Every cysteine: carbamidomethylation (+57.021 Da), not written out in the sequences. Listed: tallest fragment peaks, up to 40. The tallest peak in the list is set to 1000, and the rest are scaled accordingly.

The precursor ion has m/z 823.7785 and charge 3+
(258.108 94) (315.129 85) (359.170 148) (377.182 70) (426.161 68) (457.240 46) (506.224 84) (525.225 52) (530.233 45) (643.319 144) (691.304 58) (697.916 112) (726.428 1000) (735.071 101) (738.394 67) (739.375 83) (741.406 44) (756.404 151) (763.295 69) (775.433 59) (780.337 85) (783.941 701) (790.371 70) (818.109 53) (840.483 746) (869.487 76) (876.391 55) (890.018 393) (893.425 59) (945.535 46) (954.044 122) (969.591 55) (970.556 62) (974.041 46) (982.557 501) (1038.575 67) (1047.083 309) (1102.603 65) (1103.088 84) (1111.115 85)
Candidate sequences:
1) FTQEGQVLN(deam)GPATRPLAAFPVVR (0.90)
Modified residues: deamidation on N9
Formula: C112H177N31O32
Calculated monoisotopic mass: 2468.3176 Da
Matched intensity: 79%
Backbone bonds with an ion: 10 of 22
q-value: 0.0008
Measured neutral mass: 2468.314 Da
Order not shown by the fragments: F1-T2, P11-R14, P15-R23
Peaks accounted for: y9 969.591 | y13^2+ 697.916 | y14^2+ 726.428 | y15^2+ 783.941 | y16^2+ 840.483 | y17^2+ 890.018 | y18^2+ 954.044 | y19^2+ 982.557 | y20^2+ 1047.083 | y21^2+ 1111.115 | b3 377.182 | b4 506.224 | b6 691.304 | b7 790.371 | y15-NH3^2+ 775.433 | y18-NH3^2+ 945.535 | y19-NH3^2+ 974.041 | y20-NH3^2+ 1038.575 | y21-NH3^2+ 1102.603 | b3-H2O 359.170 | parent-NH3^3+ 818.109 | int. QE 258.108 | int. QEG 315.129

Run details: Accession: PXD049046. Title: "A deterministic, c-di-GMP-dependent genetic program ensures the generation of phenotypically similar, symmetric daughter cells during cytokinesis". organism=Myxococcus xanthus. Enzyme: trypsin. Setup: Orbitrap Exploris 480, HCD.